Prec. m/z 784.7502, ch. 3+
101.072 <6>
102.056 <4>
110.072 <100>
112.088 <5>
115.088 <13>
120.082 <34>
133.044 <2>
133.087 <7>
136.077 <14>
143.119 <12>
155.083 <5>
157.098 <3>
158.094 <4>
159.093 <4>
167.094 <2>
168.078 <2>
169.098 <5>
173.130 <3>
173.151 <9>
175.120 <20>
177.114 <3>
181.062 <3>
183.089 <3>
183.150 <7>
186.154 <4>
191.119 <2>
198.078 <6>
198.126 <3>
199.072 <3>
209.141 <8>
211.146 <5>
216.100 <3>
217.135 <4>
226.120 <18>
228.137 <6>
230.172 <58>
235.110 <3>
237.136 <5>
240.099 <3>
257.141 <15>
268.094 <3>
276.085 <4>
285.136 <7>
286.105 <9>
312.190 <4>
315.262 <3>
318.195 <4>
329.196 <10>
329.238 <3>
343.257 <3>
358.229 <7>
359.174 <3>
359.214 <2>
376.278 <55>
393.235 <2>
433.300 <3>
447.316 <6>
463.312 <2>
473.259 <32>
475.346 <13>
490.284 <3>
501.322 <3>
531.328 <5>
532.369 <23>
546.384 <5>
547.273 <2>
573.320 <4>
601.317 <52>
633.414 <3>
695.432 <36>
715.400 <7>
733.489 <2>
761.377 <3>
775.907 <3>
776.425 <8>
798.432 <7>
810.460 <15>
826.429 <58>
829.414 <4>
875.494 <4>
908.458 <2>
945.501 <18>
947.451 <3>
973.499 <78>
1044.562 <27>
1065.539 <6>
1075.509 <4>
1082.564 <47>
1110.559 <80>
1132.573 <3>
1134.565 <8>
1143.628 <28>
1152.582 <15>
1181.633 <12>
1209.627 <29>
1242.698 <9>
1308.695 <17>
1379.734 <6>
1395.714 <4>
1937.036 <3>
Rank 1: (+229.16)-QDQPQFHVVAYDYGVK(+229.16)
Confidence in the match: very strong
Modified residues: a TMT 6/10/11-plex tag on the N-terminus and a TMT 6/10/11-plex tag on K16
Chemical formula: C103[13C]8H164N24[15N]2O30
Calculated monoisotopic mass: 2351.2316 Da
Error: -1.2 ppm
Explained intensity: 75%
Backbone bonds with an ion: 14 of 15
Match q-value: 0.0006
Source protein: Carbamoyl phosphate synthase small chain (carA, Q0K8X8)
Location: 186-201
Taxon: Cupriavidus necator
Residues the ladder does not order: P4-Q5
Assigned peaks: 101.072 is immonium Q; 110.072 is immonium H; 120.082 is immonium F; 136.077 is immonium Y; 157.098 is int. GV; 198.126 is int. QP-CO; 209.141 is int. HV-CO; 226.120 is int. QP; 230.172 is cleaved tag; 235.110 is int. AY; 237.136 is int. HV; 257.141 is int. FH-CO; 285.136 is int. FH; 358.229 is b1; 376.278 is y1; 473.259 is b2; 475.346 is y2; 532.369 is y3; 547.273 is b7-NH3++; 573.320 is a3; 601.317 is b3; 695.432 is y4; 798.432 is a5; 810.460 is y5; 826.429 is b5; 829.414 is b12++; 945.501 is a6; 973.499 is b6; 1044.562 is y7; 1082.564 is a7; 1110.559 is b7; 1143.628 is y8; 1181.633 is a8; 1209.627 is b8; 1242.698 is y9; 1308.695 is b9; 1379.734 is b10

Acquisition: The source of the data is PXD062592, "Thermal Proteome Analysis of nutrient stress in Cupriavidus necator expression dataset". The sample originates from Cupriavidus necator H16. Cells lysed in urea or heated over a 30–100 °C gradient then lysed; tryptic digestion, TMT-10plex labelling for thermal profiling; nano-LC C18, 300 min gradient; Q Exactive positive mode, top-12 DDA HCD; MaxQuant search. Sample conditions: strain: H16; material: cells. The proteins were cleaved with trypsin. The instrument in this experiment was Q Exactive. Where isotope peaks gave a fragment's charge, it was converted to its singly charged m/z.